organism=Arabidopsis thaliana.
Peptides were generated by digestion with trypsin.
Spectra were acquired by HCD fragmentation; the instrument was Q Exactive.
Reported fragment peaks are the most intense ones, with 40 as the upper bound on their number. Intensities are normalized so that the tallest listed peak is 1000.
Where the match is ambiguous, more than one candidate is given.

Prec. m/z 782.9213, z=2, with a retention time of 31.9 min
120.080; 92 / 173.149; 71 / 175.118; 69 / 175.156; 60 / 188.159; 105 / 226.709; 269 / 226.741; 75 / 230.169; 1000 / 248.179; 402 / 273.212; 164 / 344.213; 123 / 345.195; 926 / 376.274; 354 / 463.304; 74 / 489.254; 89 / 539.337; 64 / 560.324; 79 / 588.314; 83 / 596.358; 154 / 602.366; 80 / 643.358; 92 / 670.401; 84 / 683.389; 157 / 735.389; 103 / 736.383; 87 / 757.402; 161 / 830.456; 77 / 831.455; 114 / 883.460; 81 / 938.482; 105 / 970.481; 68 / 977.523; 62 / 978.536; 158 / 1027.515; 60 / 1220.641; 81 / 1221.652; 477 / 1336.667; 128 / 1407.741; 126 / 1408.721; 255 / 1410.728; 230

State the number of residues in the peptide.
10 residues long.

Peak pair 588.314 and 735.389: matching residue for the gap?
The gap is 147.075, which matches phenylalanine (F), residue mass 147.068.

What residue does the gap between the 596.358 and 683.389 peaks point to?
The peaks are 87.031 apart, matching serine (S) with residue mass 87.032.

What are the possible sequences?
[TMT6plex]-N[Deamidated]GSVFFSGYK[TMT6plex]
Confidence: 0.98
Runners-up: none found

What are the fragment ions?
230.169 tag ion | 345.195 b1 | 376.274 y1 | 683.389 y4 | 596.358 y3 | 735.389 b5 | 120.080 immonium F | 736.383 b5 isotope | 588.314 b4 | 1220.641 y9 | 560.324 a4 | 830.456 y5 | 539.337 y2 | 977.523 y6

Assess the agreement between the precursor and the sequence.
m/z calculated: 782.9242. Resulting error: -3.7 ppm.